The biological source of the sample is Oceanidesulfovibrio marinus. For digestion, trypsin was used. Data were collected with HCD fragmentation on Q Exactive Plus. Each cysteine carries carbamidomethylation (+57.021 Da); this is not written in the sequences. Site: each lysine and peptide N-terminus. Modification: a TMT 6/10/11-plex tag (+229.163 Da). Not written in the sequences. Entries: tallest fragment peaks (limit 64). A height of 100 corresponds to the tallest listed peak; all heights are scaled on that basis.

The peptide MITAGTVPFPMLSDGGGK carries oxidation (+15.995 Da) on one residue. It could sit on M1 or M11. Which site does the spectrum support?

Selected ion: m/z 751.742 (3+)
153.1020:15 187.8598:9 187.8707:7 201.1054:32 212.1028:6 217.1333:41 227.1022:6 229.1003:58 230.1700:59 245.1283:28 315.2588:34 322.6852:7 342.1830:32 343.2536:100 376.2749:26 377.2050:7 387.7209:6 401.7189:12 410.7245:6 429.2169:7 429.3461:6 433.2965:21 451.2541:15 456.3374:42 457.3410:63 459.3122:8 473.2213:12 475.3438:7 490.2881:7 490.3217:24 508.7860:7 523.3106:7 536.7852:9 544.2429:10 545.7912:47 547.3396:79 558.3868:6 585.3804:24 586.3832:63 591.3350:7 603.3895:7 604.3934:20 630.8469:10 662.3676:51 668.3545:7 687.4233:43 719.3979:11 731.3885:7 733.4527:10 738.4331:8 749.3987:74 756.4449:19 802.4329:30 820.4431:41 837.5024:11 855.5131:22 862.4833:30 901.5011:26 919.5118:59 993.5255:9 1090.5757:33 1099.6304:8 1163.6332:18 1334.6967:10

M1, not M11, is consistent with y_9(2+) at 545.7912, b_6 at 820.4431 and b_7 at 919.5118. The modification is located at M1, i.e. M[Oxidation]ITAGTVPFPMLSDGGGK.

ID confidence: almost certain
Ions assigned: [(201.11, "int(PM-CO)"), (217.13, "int(PF-CO)"), (229.10, "int(PM)"), (230.17, "cleaved tag"), (245.13, "int(PF)"), (322.69, "y_5-H2O(2+)"), (342.18, "int(PFP)"), (376.27, "y_1"), (377.21, "b_1"), (429.22, "int(PMLS)"), (433.30, "y_2"), (473.22, "int(PFPM)"), (490.29, "b_2"), (490.32, "y_3"), (536.79, "y_9-H2O(2+)"), (544.24, "int(PMLSD)"), (545.79, "y_9(2+)"), (547.34, "y_4"), (591.34, "b_3"), (662.37, "b_4"), (719.40, "b_5"), (731.39, "y_6-H2O"), (749.40, "y_6"), (756.44, "b_6-CH4SO"), (802.43, "b_6-H2O"), (820.44, "b_6"), (855.51, "b_7-CH4SO"), (862.48, "y_7"), (901.50, "b_7-H2O"), (919.51, "b_7"), (993.53, "y_8"), (1090.58, "y_9"), (1099.63, "b_9-CH4SO"), (1163.63, "b_9"), (1334.70, "y_11")]